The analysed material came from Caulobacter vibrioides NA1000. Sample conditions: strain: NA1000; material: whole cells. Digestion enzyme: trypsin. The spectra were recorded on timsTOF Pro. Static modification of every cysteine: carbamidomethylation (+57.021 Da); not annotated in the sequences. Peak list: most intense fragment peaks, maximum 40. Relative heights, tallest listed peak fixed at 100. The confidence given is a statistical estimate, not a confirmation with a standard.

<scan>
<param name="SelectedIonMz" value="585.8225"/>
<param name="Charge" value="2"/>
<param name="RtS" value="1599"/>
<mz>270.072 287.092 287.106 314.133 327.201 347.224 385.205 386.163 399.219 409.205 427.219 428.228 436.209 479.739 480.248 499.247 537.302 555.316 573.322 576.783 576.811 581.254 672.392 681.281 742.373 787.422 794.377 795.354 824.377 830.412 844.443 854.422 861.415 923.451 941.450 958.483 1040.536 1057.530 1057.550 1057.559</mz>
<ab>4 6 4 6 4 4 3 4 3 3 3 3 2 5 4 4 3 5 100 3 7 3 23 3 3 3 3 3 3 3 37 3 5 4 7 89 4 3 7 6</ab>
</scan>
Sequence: IVNGDVPESLK, 99%
Chemical formula: C51H87N13O18
Theoretical neutral mass: 1169.6292 Da
Precursor mass error: +1.1 ppm
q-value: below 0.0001
Taxon: Caulobacter vibrioides
Fragment ions:
347.224 → y3
573.322 → y5
672.392 → y6
787.422 → y7
844.443 → y8
958.483 → y9
479.739 → y9++
1057.550 → y10
327.201 → b3
499.247 → b5
555.316 → y5-H2O
385.205 → y7-H2O++
941.450 → y9-NH3
1040.536 → y10-NH3
576.811 → p-H2O++
314.133 → internal-PES
386.163 → internal-VNGD
427.219 → internal-PESL